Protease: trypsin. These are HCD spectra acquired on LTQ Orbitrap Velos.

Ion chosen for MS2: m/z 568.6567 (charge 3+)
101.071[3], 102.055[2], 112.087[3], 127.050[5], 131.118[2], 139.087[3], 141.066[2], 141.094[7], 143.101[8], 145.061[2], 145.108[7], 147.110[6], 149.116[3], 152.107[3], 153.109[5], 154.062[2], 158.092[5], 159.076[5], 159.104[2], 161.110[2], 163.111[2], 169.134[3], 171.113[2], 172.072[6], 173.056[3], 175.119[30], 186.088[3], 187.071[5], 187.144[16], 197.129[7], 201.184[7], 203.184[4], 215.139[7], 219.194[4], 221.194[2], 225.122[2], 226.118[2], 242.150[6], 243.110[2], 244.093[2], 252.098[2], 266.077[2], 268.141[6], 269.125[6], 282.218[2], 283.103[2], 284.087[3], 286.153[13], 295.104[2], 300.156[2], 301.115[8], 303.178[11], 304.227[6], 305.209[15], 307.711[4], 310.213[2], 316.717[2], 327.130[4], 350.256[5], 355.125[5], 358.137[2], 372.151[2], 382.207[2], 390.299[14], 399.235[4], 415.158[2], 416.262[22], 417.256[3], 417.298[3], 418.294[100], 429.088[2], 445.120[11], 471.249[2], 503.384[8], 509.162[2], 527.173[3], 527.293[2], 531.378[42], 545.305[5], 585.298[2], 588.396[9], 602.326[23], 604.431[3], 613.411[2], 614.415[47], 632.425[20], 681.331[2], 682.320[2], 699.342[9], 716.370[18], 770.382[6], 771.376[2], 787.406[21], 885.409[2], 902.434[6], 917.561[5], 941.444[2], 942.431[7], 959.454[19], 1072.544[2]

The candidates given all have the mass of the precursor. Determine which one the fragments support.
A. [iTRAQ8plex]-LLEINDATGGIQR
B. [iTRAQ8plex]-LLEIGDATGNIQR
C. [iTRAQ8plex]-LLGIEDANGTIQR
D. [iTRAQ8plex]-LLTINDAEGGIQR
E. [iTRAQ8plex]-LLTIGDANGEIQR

Option E: [iTRAQ8plex]-LLTIGDANGEIQR. For the b and y ions, the match counts are 5 for A, 5 for B, 6 for C, 8 for D and 14 for E.

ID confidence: 99%
Explained peaks:
101.07 → Q immonium
102.06 → E immonium
112.09 → R-NH3 immonium
145.06 → int. GD-CO
158.09 → y1-NH3+
159.08 → int. DA-CO
171.11 → int. IG
172.07 → int. NG
173.06 → int. GD
175.12 → y1+
186.09 → int. AN
187.07 → int. DA
187.14 → int. LT-CO
197.13 → int. LT-H2O
215.14 → int. LT
242.15 → int. IQ
243.11 → int. ANG
244.09 → int. GDA
286.15 → y2-NH3+
300.16 → int. GEI
301.12 → int. DAN
303.18 → y2+
305.21 → tag ion
358.14 → int. GDAN
372.15 → int. ANGE
390.30 → a1+
399.24 → y3-NH3+
416.26 → y3+
418.29 → b1+
503.38 → a2+
527.29 → y4-H2O+
531.38 → b2+
545.31 → y4+
585.30 → y5-NH3+
602.33 → y5+
604.43 → a3+
614.42 → b3-H2O+
632.43 → b3+
699.34 → y6-NH3+
716.37 → y6+
770.38 → y7-NH3+
771.38 → y7-NH3+ isotope
787.41 → y7+
885.41 → y8-NH3+
902.43 → y8+
917.56 → b6+
941.44 → y9-H2O+
942.43 → y9-NH3+
959.45 → y9+
1072.54 → y10+